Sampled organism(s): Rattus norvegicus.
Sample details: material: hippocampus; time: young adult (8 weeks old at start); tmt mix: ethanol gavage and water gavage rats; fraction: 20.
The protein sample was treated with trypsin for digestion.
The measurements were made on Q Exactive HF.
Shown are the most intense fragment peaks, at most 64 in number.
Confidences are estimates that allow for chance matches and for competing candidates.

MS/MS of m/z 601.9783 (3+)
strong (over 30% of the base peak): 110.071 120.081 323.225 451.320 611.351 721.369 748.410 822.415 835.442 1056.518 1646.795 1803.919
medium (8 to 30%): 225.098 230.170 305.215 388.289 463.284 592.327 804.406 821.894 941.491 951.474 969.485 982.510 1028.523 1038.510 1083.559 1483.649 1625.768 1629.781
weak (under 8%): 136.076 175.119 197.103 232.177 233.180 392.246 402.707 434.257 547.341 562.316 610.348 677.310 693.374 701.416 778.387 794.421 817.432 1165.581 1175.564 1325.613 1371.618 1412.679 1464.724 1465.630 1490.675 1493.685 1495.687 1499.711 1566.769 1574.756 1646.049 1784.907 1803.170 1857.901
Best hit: [+304.2071]-SAEETFSHC[+57.0215]K[+304.2071] (secure, 99%)
Modifications: a TMTpro tag on the N-terminus, carbamidomethylation on C9 and a TMTpro tag on K10 | Molecular formula: C65[13C]14H124N16[15N]4O25S | Precursor error: +0.7 ppm | Intensity explained: 70% | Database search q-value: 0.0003 | Precursor neutral mass: 1802.913 Da | Stretches of unproven order: none
Labelled peaks: 451.320: y_1 | 611.351: y_2 | 748.410: y_3 | 835.442: y_4 | 982.510: y_5 | 1083.559: y_6 | 1412.679: y_9 | 392.246: b_1 | 463.284: b_2 | 592.327: b_3 | 721.369: b_4 | 822.415: b_5 | 969.485: b_6 | 1056.518: b_7 | 677.310: b_9(2+) | 817.432: y_4-18 | 804.406: b_5-18 | 951.474: b_6-18 | 1038.510: b_7-18 | 1175.564: b_8-18 | 693.374: a_4 | 794.421: a_5 | 941.491: a_6 | 1028.523: a_7 | 1803.919: precursor | 197.103: internal SH-28 | 225.098: internal SH | 110.071: immonium H | 120.081: immonium F | 305.215: tag ion